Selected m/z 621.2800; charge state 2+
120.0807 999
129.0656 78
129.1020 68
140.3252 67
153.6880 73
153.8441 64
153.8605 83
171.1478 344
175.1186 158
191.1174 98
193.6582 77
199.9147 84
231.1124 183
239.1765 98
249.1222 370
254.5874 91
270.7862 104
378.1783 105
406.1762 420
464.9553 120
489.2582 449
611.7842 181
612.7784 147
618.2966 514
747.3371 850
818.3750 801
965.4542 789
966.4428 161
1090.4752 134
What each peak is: 175.1186 y1 +R; 489.2582 y3 +WQ; 618.2966 y4 +E; 747.3371 y5 +E; 818.3750 y6 +A; 965.4542 y7 +F; 406.1762 b3-H2O; 249.1222 a2; 120.0807 immonium F
Rank 1: Q(+0.98)FFAEEWQR, highly likely or QFFAEEWQR isolated at M+1, less likely
Deamidation and a 13C precursor both add about 1 Da.
Mods: deamidation on Q1
Molecular formula: C58H76N14O17
Bond coverage: 6 of 8
Protein: Trafficking kinesin-binding protein 2 (TRAK2, O60296)
Location: 501-509
Taxon: Homo sapiens
Precursor neutral mass: 1240.545 Da

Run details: Organism of origin: Homo sapiens. Proteins were digested with trypsin. Fragmentation type: HCD.